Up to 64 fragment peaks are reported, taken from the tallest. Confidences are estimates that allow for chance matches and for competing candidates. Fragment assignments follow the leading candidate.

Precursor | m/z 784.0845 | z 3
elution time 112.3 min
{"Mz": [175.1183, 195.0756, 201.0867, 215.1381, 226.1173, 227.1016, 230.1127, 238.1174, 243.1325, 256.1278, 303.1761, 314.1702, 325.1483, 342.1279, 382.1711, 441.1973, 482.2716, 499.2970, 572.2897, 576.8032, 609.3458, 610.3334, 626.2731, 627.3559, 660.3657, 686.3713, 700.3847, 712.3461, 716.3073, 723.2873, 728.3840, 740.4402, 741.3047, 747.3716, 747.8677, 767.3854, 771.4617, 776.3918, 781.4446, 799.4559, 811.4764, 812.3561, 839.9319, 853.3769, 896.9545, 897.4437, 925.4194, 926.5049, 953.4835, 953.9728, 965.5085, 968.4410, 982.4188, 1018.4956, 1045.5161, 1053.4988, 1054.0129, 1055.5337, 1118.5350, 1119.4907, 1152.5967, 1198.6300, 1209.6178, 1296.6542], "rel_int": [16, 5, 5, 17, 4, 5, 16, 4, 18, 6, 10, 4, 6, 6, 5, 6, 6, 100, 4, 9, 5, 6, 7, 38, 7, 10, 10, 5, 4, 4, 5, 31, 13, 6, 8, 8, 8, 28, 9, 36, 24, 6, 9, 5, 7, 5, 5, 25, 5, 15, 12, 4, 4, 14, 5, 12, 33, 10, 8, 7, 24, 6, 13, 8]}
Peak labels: y1 +R 175.1183, y2 +Q 303.1761, y4 +PV 499.2970, y5 +Q 627.3559, y6 +L 740.4402, y7 +A 811.4764, y8 +D 926.5049, y10 +PE 1152.5967, y10^2 576.8032, y11 +G 1209.6178, y12 +S 1296.6542, y15^2 +PGT 776.3918, b6 686.3713, b7 +L 799.4559, b12 1198.6300, y4-17 482.2716, y5-17 610.3334, y15-18^2 767.3854, b7-18 781.4446, a7 771.4617, int QP 226.1173, int PE 227.1016, int PGT-18 238.1174, int PGT 256.1278, int PED 342.1279
Ranking:
1. VKEESLLPGTSGPEDALQPVQR, 90%
Mods: none | Formula: C101H168N28O36 | Matched intensity: 58% | Cleavages seen: 12 of 21 | Neutral mass: 2349.232 Da

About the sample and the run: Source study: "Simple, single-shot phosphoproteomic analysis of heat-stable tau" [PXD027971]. Species in the dataset: Macaca mulatta and Rattus norvegicus. Sample details: material: dorsolateral prefrontal cortex; time: 28.6 years of age; age group: aged; extract: heat-stable fraction, total lysate (unenriched). The enzyme used for digestion was trypsin. Acquisition was done on Q Exactive.